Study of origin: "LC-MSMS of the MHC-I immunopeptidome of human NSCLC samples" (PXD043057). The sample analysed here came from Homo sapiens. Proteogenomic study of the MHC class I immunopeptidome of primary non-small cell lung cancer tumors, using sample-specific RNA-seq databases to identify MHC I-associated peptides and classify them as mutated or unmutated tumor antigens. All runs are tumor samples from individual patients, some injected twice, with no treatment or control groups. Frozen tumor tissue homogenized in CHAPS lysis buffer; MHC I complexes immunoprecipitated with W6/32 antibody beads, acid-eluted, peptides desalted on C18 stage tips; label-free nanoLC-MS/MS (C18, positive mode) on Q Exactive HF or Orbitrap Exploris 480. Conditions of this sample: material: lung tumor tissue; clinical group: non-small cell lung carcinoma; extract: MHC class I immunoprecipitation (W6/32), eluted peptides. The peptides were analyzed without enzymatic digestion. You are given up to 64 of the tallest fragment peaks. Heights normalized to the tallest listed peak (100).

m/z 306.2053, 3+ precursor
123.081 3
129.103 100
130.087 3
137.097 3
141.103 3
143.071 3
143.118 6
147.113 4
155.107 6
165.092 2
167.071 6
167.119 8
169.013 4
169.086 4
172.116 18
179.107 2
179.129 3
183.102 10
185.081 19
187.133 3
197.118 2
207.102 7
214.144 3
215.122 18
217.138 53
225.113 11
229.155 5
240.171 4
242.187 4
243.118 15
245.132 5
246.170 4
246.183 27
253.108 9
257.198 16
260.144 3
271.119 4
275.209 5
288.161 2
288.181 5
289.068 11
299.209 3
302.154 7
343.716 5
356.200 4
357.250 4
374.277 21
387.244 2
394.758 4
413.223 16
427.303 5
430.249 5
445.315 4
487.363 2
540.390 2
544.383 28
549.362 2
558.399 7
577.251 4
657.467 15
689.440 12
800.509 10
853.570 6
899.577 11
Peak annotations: y5 = 544.38; y2 = 246.18; y3 = 374.28; b4-NH3 = 413.22; y6 = 657.47; b2-NH3 = 243.12; int MIG = 302.15; int GIKK = 427.30; b4 = 430.25; y2-NH3 = 229.16; b3-NH3 = 356.20; y7²⁺ = 394.76; y3-NH3 = 357.25; int GIK = 299.21; y3-NH3²⁺ = 179.13; b2 = 260.14; y4 = 487.36
Candidates, best first:
- KMIGIKKV | 99%
Modifications: none | Chemical formula: C42H81N11O9S | Theoretical neutral mass: 915.5939 Da | Explained intensity: 28% | Cleavages seen: 6 of 7 | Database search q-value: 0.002 | Protein: T-complex protein 1 subunit eta (CCT7, Q99832) | Position in protein: 193-200